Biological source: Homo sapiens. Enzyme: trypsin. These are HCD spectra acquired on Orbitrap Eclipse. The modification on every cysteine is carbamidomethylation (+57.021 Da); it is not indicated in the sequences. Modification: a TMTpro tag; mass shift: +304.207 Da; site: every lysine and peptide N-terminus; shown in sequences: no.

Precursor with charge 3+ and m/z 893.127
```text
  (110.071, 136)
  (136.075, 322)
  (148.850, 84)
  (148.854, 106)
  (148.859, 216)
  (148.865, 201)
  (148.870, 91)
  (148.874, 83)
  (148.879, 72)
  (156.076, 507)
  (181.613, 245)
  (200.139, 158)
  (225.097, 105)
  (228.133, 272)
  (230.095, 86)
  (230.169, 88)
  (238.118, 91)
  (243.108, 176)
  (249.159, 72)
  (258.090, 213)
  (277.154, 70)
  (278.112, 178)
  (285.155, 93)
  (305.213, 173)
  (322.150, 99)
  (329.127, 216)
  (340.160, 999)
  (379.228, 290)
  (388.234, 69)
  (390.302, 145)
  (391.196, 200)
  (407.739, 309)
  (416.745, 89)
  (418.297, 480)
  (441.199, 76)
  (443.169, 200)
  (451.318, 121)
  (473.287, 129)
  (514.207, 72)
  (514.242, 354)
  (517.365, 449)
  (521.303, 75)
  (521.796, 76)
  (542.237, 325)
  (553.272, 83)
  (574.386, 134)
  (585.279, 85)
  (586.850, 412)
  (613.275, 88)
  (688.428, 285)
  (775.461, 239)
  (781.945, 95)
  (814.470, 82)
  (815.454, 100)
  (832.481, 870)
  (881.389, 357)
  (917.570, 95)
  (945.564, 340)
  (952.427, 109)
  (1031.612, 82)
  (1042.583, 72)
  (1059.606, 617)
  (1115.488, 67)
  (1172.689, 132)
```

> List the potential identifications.
- IVGNSGLNIYNLYAPCAGGVPSH - 99%

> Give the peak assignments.
110.071 = H immonium | 136.075 = Y immonium | 156.076 = y1+ | 200.139 = int. LN-CO | 225.097 = y2-H2O+ | 228.133 = int. LN | 230.095 = int. PC-CO | 243.108 = y2+ | 249.159 = int. IY-CO | 258.090 = int. PC | 277.154 = int. IY | 278.112 = int. YN | 285.155 = int. GLN | 305.213 = intact tag | 322.150 = y3-H2O+ | 329.127 = int. APC | 340.160 = y3+ | 390.302 = a1+ | 391.196 = int. NIY | 418.297 = b1+ | 441.199 = y9++ | 443.169 = int. PCAGG | 517.365 = b2+ | 542.237 = int. PCAGGV | 553.272 = y6+ | 574.386 = b3+ | 688.428 = b4+ | 775.461 = b5+ | 814.470 = b6-H2O+ | 815.454 = b6-NH3+ | 832.481 = b6+ | 881.389 = y9+ | 917.570 = a7+ | 945.564 = b7+ | 952.427 = y10+ | 1031.612 = a8+ | 1042.583 = b8-NH3+ | 1059.606 = b8+ | 1115.488 = y11+ | 1172.689 = b9+

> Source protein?
Lysosomal protective protein (CTSA, P10619), residues 266 to 288.

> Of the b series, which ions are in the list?
b1, b2, b3, b4, b5, b6, b7, b8 and b9.

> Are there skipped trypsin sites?
It has none.